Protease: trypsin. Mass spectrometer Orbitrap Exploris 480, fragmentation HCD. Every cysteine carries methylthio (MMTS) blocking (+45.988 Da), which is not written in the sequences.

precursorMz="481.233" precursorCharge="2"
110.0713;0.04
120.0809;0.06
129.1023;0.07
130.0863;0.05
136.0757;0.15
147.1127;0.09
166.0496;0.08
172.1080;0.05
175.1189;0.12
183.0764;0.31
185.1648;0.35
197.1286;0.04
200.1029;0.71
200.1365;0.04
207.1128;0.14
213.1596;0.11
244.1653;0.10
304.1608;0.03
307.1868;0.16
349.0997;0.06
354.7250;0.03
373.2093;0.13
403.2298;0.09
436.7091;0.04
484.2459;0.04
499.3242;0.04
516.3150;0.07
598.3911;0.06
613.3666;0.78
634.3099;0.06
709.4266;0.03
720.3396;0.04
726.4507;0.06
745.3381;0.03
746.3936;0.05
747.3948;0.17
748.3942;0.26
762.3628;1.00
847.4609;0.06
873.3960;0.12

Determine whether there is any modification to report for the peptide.
No reportable modification.

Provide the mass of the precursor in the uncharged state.
Using (m/z − 1.00728) × 2, the mass is 960.451 Da.

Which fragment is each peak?
175.12 = y1 +R; 304.16 = y2 +E; 403.23 = y3 +V; 516.32 = y4 +I; 613.37 = y5 +P; 307.19 = y5^2+; 762.36 = y6 +C; 200.10 = b2 +AQ; 349.10 = b3 +C; 745.34 = y6-NH3; 873.40 = y7-NH3; 436.71 = y7-H2O^2+; 183.08 = b2-NH3; 172.11 = a2; 185.16 = IV-CO internal; 213.16 = IV internal

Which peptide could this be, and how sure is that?
1. AQCPIVER (confidence 99%)

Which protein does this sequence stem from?
Small ribosomal subunit protein uS7 (Rps5, P24050), residues 64 to 71.

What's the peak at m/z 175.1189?
For m/z 175.1189, the assignment is y1: the last residue (R), charge 1+.

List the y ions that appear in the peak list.
y1, y2, y3, y4, y5 and y6.